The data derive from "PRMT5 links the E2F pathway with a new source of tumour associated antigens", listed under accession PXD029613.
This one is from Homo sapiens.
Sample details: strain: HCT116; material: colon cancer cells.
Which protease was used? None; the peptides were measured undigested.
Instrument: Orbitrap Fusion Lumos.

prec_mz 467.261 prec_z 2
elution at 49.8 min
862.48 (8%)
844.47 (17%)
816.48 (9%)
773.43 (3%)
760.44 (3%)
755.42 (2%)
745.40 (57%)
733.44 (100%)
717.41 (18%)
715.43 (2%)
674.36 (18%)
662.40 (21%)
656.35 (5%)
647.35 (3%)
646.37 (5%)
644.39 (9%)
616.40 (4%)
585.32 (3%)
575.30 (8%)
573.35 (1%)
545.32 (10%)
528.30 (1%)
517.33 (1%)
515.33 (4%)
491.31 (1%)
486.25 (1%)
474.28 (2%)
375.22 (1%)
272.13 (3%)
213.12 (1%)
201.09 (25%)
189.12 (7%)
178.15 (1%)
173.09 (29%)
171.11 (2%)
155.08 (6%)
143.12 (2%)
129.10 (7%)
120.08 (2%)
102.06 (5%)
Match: AEAFRVAVA (99%)
Monoisotopic mass: 932.5080 Da | Explained intensity: 85% | Organism: Homo sapiens
Matched peaks: 733.44 (y7) | 745.40 (b7) | 173.09 (a2) | 201.09 (b2) | 662.40 (y6) | 674.36 (b6) | 717.41 (a7) | 844.47 (b8) | 816.48 (a8) | 575.30 (b5) | 862.48 (y8) | 189.12 (y2) | 656.35 (b6-H2O) | 646.37 (a6) | 102.06 (immonium E) | 515.33 (y5) | 272.13 (b3) | 171.11 (y2-H2O) | 474.28 (int AFRV) | 120.08 (immonium F) | 375.22 (int AFR)